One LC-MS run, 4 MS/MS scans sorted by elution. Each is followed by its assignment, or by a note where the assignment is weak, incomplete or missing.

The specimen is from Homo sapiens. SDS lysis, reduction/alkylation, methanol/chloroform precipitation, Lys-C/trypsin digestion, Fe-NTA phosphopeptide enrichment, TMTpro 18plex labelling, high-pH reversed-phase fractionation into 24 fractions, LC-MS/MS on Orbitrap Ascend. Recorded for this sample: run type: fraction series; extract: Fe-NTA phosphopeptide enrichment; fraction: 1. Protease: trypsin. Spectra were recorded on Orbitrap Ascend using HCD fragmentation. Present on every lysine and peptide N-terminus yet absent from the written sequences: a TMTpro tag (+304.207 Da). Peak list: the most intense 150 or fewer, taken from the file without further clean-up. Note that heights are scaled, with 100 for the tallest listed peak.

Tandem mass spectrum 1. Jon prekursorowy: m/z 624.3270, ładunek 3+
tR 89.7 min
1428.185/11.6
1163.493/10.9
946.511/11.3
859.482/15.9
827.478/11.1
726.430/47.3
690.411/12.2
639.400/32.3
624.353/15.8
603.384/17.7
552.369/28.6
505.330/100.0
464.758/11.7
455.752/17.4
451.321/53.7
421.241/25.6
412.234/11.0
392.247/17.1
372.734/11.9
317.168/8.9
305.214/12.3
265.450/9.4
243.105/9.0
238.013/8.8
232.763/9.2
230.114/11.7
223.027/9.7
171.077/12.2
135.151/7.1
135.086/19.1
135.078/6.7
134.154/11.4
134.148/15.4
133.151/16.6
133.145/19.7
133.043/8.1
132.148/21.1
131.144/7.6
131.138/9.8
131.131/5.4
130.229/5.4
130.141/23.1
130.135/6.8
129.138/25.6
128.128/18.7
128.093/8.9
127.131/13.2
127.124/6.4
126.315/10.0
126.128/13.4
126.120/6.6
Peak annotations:
- 451.321: y_1
- 552.369: y_2
- 639.400: y_3
- 726.430: y_4
- 827.478: y_5
- 392.247: b_1
- 505.330: b_2
- 859.482: b_6-H3PO4
- 946.511: b_7-H3PO4
- 305.214: tag ion
- 126.120: tag reporter
- 126.128: tag reporter
- 127.124: tag reporter
- 127.131: tag reporter
- 128.128: tag reporter
- 129.138: tag reporter
- 130.135: tag reporter
- 130.141: tag reporter
- 131.131: tag reporter
- 131.138: tag reporter
- 131.144: tag reporter
- 132.148: tag reporter
- 133.145: tag reporter
- 133.151: tag reporter
- 134.148: tag reporter
- 134.154: tag reporter
- 135.151: tag reporter
Peptide: SLPS(+79.97)TSSTSSTK (prob. 0.45); alternatively SLPST(+79.97)SSTSSTK (prob. 0.20); alternatively SLPSTS(+79.97)STSSTK (prob. 0.20); alternatively SLPSTSS(+79.97)TSSTK (prob. 0.10)
Observed mass: 1869.959 Da

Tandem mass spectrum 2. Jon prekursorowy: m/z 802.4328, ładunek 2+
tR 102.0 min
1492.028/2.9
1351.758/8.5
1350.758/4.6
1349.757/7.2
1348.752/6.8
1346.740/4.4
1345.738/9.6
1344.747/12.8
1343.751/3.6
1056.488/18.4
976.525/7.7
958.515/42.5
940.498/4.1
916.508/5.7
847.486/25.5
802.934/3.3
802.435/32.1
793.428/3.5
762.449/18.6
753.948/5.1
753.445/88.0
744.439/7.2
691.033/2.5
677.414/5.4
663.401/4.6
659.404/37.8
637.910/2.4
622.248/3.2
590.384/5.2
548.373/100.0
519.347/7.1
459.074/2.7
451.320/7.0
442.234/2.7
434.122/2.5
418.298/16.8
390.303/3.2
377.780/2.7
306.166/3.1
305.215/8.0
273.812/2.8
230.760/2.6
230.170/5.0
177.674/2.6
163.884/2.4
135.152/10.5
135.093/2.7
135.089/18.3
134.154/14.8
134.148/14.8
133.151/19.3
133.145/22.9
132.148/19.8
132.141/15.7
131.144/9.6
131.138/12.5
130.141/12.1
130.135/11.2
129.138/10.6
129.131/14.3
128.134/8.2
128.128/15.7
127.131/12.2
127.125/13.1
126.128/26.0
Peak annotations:
- 451.320: y_1
- 548.373: y_2
- 663.401: y_3
- 847.486: y_5
- 418.298: b_1
- 519.347: b_2
- 590.384: b_3
- 1056.488: b_7
- 916.508: y_6-H3PO4
- 659.404: b_4-H3PO4
- 958.515: b_7-H3PO4
- 390.303: a_1
- 753.445: parent-H3PO4^2
- 793.428: parent-H2O^2
- 802.435: parent^2
- 305.215: tag ion
- 126.128: tag reporter
- 127.125: tag reporter
- 127.131: tag reporter
- 128.128: tag reporter
- 128.134: tag reporter
- 129.131: tag reporter
- 129.138: tag reporter
- 130.135: tag reporter
- 130.141: tag reporter
- 131.138: tag reporter
- 131.144: tag reporter
- 132.141: tag reporter
- 132.148: tag reporter
- 133.145: tag reporter
- 133.151: tag reporter
- 134.148: tag reporter
- 134.154: tag reporter
- 135.152: tag reporter
- 753.948: parent-H3PO4^2 iso1
- 802.934: parent^2 iso1
Peptide: LTAS(+79.97)PSDPK (prob. 0.95)
Calculated mass: 1602.8515 Da
Observed mass: 1602.851 Da
Stretches of unproven order: P5-S6

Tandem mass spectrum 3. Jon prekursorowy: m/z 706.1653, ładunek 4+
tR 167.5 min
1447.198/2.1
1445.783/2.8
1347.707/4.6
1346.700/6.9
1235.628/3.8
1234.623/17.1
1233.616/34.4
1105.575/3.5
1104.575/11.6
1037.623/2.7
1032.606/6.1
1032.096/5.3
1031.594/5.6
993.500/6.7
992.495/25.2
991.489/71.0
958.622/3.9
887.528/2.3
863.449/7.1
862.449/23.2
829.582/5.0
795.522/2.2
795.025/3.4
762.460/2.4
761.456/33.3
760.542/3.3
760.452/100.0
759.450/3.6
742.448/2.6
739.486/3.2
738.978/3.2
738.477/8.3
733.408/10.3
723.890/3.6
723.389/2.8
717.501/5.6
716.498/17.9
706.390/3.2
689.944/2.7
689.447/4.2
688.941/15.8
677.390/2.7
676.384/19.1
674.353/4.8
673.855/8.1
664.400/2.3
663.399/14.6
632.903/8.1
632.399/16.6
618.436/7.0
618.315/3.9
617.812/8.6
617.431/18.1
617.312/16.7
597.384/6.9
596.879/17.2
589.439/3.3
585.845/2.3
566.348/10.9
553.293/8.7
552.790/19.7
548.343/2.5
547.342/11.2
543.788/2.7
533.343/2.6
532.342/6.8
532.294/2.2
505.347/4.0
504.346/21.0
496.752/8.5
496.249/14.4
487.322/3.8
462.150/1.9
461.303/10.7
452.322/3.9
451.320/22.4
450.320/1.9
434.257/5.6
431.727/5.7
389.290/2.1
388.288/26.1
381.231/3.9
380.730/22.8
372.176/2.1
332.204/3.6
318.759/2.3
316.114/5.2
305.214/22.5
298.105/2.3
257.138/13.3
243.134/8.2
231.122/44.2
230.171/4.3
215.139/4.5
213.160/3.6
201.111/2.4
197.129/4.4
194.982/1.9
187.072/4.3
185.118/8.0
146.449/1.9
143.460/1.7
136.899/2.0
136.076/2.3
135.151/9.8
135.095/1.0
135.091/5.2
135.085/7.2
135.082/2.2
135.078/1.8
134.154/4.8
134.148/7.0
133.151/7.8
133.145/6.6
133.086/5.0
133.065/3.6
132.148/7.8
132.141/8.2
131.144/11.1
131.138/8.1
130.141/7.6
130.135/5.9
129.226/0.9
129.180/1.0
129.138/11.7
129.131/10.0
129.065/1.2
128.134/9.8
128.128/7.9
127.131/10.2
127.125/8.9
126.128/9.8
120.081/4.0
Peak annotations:
- 451.320: y_1
- 566.348: y_2
- 663.399: y_3
- 332.204: y_3^2
- 760.452: y_4
- 380.730: y_4^2
- 596.879: y_5^2
- 632.399: y_6^2
- 688.941: y_7^2
- 738.477: y_8^2
- 795.025: y_9^2
- 434.257: b_1
- 547.342: b_2
- 676.384: b_3
- 733.408: b_4
- 862.449: b_5
- 991.489: b_6
- 1104.575: b_7
- 1233.616: b_8
- 1346.700: b_9
- 1445.783: b_10
- 1031.594: b_13^2
- 742.448: y_4-H2O
- 187.072: internal-EG
- 213.160: internal-IV
- 215.139: internal-IE-CO
- 243.134: internal-IE
- 298.105: internal-EGE-H2O
- 316.114: internal-EGE
- 372.176: internal-EEI
- 504.346: internal-AK
- 617.431: internal-LAK
- 716.498: internal-VLAK
- 305.214: tag ion
- 126.128: tag reporter
- 127.125: tag reporter
- 127.131: tag reporter
- 128.128: tag reporter
- 128.134: tag reporter
- 129.131: tag reporter
- 129.138: tag reporter
- 130.135: tag reporter
- 130.141: tag reporter
- 131.138: tag reporter
- 131.144: tag reporter
- 132.141: tag reporter
- 132.148: tag reporter
- 133.145: tag reporter
- 133.151: tag reporter
- 134.148: tag reporter
- 134.154: tag reporter
- 135.151: tag reporter
- 381.231: y_4^2 iso1
- 452.322: y_1 iso1
- 505.347: internal-AK iso1
- 548.343: b_2 iso1
- 597.384: y_5^2 iso1
- 618.436: internal-LAK iso1
- 632.903: y_6^2 iso1
- 664.400: y_3 iso1
- 677.390: b_3 iso1
- 689.447: y_7^2 iso1
- 689.944: y_7^2 iso2
- 717.501: internal-VLAK iso1
- 738.978: y_8^2 iso1
- 739.486: y_8^2 iso2
- 761.456: y_4 iso1
- 762.460: y_4 iso2
- 795.522: y_9^2 iso1
- 863.449: b_5 iso1
- 992.495: b_6 iso1
- 993.500: b_6 iso2
- 1032.096: b_13^2 iso1
- 1032.606: b_13^2 iso2
- 1105.575: b_7 iso1
- 1234.623: b_8 iso1
- 1235.628: b_8 iso2
- 1347.707: b_9 iso1
Peptide: EIEGEEIEIVLAKPPDK (prob. 0.99)
Calculated mass: 2820.6306 Da
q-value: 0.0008
Observed mass: 2820.632 Da
Stretches of unproven order: none

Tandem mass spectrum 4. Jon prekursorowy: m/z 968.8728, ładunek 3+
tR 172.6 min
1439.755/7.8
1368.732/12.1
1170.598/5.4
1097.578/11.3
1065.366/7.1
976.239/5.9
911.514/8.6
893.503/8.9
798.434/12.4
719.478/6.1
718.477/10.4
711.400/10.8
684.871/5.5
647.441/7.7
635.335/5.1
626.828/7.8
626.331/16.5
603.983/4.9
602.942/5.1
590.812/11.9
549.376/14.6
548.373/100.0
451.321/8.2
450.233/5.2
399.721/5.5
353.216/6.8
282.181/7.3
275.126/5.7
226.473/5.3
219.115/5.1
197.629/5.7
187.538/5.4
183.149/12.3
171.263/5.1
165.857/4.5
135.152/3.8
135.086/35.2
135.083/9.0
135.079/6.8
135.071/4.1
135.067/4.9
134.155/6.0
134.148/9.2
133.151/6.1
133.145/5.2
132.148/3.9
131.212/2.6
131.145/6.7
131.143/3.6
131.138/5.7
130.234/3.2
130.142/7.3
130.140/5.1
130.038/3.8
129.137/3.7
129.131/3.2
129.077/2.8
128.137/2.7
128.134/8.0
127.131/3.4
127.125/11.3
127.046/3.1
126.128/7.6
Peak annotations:
- 451.321: y_1
- 548.373: y_2
- 647.441: y_3
- 718.477: y_4
- 711.400: b_4
- 798.434: b_5
- 911.514: b_6
- 1097.578: b_8
- 1368.732: b_11
- 1439.755: b_12
- 893.503: b_6-H2O
- 282.181: internal-PLA
- 353.216: internal-PLAA
- 126.128: tag reporter
- 127.125: tag reporter
- 127.131: tag reporter
- 128.134: tag reporter
- 128.137: tag reporter
- 129.131: tag reporter
- 129.137: tag reporter
- 130.140: tag reporter
- 130.142: tag reporter
- 131.138: tag reporter
- 131.143: tag reporter
- 131.145: tag reporter
- 132.148: tag reporter
- 133.145: tag reporter
- 133.151: tag reporter
- 134.148: tag reporter
- 134.155: tag reporter
- 135.152: tag reporter
- 549.376: y_2 iso1
- 719.478: y_4 iso1
Peptide: AYTASLGETAVAFDFGPLAAVPK (prob. 0.90)
Calculated mass: 2903.5930 Da
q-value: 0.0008
Observed mass: 2903.597 Da
Stretches of unproven order: A1-A4, G7-E8, T9-V11, F13-A19